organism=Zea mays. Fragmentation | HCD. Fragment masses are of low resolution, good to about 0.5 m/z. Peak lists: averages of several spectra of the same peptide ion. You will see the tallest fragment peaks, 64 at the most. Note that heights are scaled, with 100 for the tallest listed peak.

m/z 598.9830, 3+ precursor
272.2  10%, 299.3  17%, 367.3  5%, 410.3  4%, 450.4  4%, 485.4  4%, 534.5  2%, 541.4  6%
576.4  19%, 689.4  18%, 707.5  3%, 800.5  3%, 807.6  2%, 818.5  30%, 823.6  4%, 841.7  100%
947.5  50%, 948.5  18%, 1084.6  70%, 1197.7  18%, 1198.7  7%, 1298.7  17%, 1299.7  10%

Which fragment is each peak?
[(576.4, "y5"), (689.4, "y6 +L"), (818.5, "y7 +E"), (947.5, "y8 +E"), (1084.6, "y9 +H"), (1197.7, "y10 +I"), (1298.7, "y11 +T"), (841.7, "y16++"), (800.5, "y7-H2O"), (367.3, "b5-NH3"), (299.3, "a4"), (948.5, "y8 iso1"), (1198.7, "y10 iso1"), (1299.7, "y11 iso1")]

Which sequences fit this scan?
IGGVGLTIHEELSGQER
Posterior probability: 0.99
Other contenders: none found

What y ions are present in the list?
y5, y6, y7, y8, y9, y10, y11 and y16.

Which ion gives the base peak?
m/z 841.7 represents y16++, namely the last 16 residues (GGVGLTIHEELSGQER), charge 2+.

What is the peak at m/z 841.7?
The m/z 841.7 peak is y16++, meaning the last 16 residues (GGVGLTIHEELSGQER), charge 2+.